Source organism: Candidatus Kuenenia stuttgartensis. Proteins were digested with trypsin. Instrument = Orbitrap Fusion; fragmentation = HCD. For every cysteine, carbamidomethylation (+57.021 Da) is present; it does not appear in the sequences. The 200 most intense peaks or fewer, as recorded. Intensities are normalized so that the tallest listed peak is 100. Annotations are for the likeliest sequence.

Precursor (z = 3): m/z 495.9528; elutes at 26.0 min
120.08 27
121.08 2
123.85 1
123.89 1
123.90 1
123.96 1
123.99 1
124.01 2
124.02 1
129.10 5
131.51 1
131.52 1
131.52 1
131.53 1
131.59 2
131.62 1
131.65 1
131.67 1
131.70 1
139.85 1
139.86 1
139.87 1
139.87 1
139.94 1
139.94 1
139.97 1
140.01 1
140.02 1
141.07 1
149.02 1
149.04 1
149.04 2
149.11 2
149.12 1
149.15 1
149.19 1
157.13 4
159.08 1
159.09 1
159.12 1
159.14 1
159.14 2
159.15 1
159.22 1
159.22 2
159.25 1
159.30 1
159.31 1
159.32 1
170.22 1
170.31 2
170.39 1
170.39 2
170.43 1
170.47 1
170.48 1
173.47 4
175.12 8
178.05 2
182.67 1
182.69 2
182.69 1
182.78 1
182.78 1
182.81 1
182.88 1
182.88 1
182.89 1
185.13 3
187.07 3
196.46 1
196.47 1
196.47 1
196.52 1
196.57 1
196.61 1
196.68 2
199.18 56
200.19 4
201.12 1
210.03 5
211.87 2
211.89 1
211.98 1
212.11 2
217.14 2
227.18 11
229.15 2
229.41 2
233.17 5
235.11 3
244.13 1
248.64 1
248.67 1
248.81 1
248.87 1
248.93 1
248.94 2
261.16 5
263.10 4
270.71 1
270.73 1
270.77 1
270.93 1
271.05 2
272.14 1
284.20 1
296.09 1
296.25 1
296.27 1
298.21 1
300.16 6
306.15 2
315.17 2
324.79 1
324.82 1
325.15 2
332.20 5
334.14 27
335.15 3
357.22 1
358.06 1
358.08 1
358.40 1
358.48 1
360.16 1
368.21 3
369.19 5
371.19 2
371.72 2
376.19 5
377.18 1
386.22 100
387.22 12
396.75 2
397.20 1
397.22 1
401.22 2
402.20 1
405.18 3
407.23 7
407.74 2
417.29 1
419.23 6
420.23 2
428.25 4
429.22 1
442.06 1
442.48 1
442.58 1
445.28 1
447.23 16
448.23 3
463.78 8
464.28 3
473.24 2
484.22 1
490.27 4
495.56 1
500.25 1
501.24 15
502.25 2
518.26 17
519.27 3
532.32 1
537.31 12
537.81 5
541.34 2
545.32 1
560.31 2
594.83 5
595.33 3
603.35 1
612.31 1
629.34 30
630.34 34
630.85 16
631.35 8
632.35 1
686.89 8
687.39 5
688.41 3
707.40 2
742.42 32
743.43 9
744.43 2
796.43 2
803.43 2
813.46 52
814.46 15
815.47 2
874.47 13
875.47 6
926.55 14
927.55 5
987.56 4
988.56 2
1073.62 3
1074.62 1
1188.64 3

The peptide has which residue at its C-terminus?
Arginine, R.

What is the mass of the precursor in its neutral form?
The calculation (m/z − 1.00728) × 3 returns 1484.837 Da.

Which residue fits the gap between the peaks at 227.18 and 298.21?
The peaks are 71.03 apart, matching alanine (A) with residue mass 71.04.

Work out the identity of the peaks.
175.12 y1 +R, 386.22 y3 +PN, 501.24 y4 +D, 629.34 y5 +K, 315.17 y5 2+, 742.42 y6 +I, 371.72 y6 2+, 813.46 y7 +A, 407.23 y7 2+, 926.55 y8 +L, 463.78 y8 2+, 1073.62 y9 +F, 537.31 y9 2+, 1188.64 y10 +D, 594.83 y10 2+, 630.34 y11 2+ +A, 686.89 y12 2+ +I, 227.18 b2 +II, 298.21 b3 +A, 560.31 b5 +DF, 272.14 y2-NH3, 368.21 y3-H2O, 369.19 y3-NH3, 484.22 y4-NH3, 612.31 y5-NH3, 796.43 y7-NH3, 199.18 a2, 532.32 a5, 743.43 precursor 2+, 157.13 int IA-CO, 159.08 int AD-CO, 185.13 int IA, 187.07 int AD, 212.11 int PN, 233.17 int FL-CO, 235.11 int DF-CO, 244.13 int KD, 261.16 int FL, 263.10 int DF, 300.16 int IAD, 332.20 int FLA, 334.14 int ADF, 357.22 int IKD, 376.19 int DFL, 428.25 int AIKD, 445.28 int FLAI, 447.23 int IADF, 120.08 F immonium, 121.08 F immonium 13C, 200.19 a2 13C, 335.15 int ADF 13C, 387.22 y3 13C, 407.74 y7 2+ 13C, 448.23 int IADF 13C, 464.28 y8 2+ 13C, 502.25 y4 13C, 537.81 y9 2+ 13C, 595.33 y10 2+ 13C, 630.85 y11 2+ 13C, 631.35 y11 2+ 13C2, 687.39 y12 2+ 13C, 814.46 y7 13C, 815.47 y7 13C2, 927.55 y8 13C, 1074.62 y9 13C

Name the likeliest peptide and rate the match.
1) IIADFLAIKDPNR - 0.99

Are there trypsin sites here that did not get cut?
Missed sites: 1, after K9.

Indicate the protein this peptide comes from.
cysteine desulfurase (csdB, Q1Q0I8, Kuenenia stuttgartiensis), residues 53 to 65.

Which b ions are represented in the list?
b2, b3 and b5.